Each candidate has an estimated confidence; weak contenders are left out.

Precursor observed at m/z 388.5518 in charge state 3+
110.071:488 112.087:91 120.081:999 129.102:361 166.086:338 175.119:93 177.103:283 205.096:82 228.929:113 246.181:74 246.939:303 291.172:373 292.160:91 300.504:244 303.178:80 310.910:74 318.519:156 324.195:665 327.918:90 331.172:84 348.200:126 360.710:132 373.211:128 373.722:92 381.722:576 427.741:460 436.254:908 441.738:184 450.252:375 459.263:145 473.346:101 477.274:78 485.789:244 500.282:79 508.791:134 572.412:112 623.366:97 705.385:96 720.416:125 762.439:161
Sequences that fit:
- RSSKFRHVF | secure
PTMs: none
Formula: C53H82N18O12
Precursor mass error: -2.0 ppm
Intensity explained: 40%
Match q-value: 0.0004
Matched peaks:
110.071: H immonium
112.087: R-NH3 immonium
120.081: F immonium
166.086: y1
303.178: a3
331.172: b3
373.211: b6-NH3++
381.722: b6++
441.738: b7-NH3++
450.252: b7++
459.263: b4
705.385: y5
762.439: b6

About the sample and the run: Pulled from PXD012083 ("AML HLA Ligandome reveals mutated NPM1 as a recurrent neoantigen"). The sample analysed here came from Homo sapiens. Cell lysis, HLA class I capture with W6/32 or HLA-DR capture with L243 on Protein A Sepharose, acetic acid elution, MWCO filtration, C18 StageTip desalting; nanoLC-MS/MS on in-house C18 columns, Orbitrap Elite (patients) or Fusion Lumos (cell lines). The sample: material: peripheral blood mononuclear cells; clinical group: acute myeloid leukemia; extract: HLA-bound peptides (immunoprecipitation). Digestion: none; peptides measured without protease treatment. Precursor fragmentation: HCD.